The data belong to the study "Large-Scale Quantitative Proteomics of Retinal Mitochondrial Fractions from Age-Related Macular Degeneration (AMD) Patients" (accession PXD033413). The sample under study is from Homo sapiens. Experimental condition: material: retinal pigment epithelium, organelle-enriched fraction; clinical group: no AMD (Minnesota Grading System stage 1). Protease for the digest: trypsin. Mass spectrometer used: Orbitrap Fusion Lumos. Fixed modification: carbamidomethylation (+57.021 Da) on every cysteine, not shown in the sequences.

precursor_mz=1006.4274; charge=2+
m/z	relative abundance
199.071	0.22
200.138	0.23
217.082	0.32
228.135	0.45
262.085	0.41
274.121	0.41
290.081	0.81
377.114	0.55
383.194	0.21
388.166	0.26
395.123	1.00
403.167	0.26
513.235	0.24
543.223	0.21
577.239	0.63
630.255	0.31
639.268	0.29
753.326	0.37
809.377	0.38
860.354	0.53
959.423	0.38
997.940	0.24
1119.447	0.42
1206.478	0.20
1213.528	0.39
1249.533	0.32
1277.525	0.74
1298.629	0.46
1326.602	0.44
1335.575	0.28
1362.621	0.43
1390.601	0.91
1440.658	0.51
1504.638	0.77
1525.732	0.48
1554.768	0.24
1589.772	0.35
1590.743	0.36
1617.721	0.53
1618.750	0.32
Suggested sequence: GEM(+15.99)SRPGEVCSALNLCES
Estimated probability: 0.95
Next best: GEMSRP(+15.99)GEVCSALNLCES (prob. 0.05)
Formula: C78H130N24O32S3
Mass error: -2.1 ppm
Bonds covered: 9 of 17
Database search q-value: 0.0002
Protein: Prosaposin (PSAP, P07602)
Stretches of unproven order: G1-R5, P6-E8, C16-S18
Peak annotations for the first candidate: 200.14 -> LN-CO internal; 217.08 -> y2-H2O+; 228.14 -> LN internal; 262.09 -> CE-CO internal; 274.12 -> LC internal; 290.08 -> CE internal; 377.11 -> y3-H2O+; 383.19 -> PGEV internal; 388.17 -> NLC internal; 395.12 -> y3+; 543.22 -> PGEVC internal; 577.24 -> b5+; 630.26 -> b12-H2O++; 639.27 -> b12++; 809.38 -> b15++; 860.35 -> b8+; 959.42 -> b9+; 1119.45 -> b10+; 1206.48 -> b11+; 1213.53 -> b12-CH4SO+; 1249.53 -> a12+; 1277.53 -> b12+; 1326.60 -> b13-CH4SO+; 1390.60 -> b13+; 1440.66 -> b14-CH4SO+; 1504.64 -> b14+; 1617.72 -> b15+